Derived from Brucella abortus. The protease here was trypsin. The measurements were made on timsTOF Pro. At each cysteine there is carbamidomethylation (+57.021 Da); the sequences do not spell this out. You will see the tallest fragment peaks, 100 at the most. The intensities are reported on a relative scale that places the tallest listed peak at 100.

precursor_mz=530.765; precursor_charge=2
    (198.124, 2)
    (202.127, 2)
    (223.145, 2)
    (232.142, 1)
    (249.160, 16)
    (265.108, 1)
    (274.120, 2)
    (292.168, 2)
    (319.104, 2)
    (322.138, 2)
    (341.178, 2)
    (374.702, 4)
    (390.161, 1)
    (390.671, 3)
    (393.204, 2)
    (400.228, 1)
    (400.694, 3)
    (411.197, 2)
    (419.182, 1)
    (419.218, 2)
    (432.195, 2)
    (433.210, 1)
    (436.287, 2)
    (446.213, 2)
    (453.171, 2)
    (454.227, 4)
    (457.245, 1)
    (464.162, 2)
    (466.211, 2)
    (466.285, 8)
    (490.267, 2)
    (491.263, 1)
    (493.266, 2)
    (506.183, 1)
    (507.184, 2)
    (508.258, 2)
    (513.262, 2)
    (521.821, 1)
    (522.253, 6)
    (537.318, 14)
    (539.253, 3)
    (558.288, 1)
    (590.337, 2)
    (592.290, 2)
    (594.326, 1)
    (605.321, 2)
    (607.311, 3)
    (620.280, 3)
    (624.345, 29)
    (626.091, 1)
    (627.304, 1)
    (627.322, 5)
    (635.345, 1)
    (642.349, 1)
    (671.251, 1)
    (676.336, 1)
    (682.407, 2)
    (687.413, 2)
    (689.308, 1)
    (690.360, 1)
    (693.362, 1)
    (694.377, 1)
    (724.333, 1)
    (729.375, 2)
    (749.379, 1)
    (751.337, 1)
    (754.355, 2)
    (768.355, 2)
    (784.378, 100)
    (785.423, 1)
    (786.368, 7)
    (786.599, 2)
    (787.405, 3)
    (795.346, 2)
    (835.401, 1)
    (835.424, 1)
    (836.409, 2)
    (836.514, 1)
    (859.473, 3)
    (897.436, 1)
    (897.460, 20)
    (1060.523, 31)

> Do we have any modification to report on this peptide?
None.

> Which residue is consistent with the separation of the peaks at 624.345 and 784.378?
The two peaks differ by 160.033; this matches cysteine (C) with carbamidomethylation, residue mass 160.031.

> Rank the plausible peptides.
YICSAYKR
Estimated confidence: 99%

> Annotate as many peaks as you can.
249.160 [a2], 274.120 [internal IC], 292.168 [internal YK], 322.138 [internal SAY], 419.182 [b3-H2O], 466.285 [y3], 522.253 [parent-NH3++], 537.318 [y4], 607.311 [y5-NH3], 624.345 [y5], 784.378 [y6], 897.460 [y7], 1060.523 [parent]

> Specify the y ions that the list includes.
y3, y4, y5, y6 and y7.

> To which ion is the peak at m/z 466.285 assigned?
The peak at m/z 466.285 is assigned to y3, which represents the last 3 residues (YKR), charge 1+.